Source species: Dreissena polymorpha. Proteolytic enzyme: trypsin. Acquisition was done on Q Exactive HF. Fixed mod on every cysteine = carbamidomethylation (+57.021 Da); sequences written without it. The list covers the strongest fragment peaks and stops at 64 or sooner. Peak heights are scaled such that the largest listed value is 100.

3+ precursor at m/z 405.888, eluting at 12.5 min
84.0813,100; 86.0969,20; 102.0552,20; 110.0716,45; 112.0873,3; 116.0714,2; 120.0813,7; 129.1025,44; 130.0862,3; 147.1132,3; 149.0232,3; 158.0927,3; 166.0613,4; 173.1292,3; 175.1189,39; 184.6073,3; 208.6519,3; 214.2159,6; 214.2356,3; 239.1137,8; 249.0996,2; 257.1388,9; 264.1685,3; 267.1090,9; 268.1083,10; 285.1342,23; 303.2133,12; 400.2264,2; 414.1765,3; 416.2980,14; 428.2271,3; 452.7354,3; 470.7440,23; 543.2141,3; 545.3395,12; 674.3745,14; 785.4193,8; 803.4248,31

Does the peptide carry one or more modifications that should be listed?
No reportable modification.

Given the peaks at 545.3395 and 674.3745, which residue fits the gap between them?
Between the peaks lies a gap of 129.0350, matching glutamate (E), for which the residue mass is 129.0426.

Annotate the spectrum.
175.1189 is y1 +R, 303.2133 is y2 +K, 416.2980 is y3 +I, 208.6519 is y3^2, 545.3395 is y4 +E, 674.3745 is y5 +E, 803.4248 is y6 +E, 470.7440 is y7^2 +H, 158.0927 is y1-17, 264.1685 is y4-18^2, 785.4193 is y6-18, 239.1137 is internal-HE-28, 249.0996 is internal-HE-18, 257.1388 is internal-FH-28, 267.1090 is internal-HE, 285.1342 is internal-FH, 414.1765 is internal-FHE, 84.0813 is immonium K-17, 86.0969 is immonium L/I, 102.0552 is immonium E, 110.0716 is immonium H, 112.0873 is immonium R-17, 120.0813 is immonium F

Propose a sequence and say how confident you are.
KFHEEEIKR (confidence 99%)

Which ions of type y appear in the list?
y1, y2, y3, y4, y5, y6 and y7.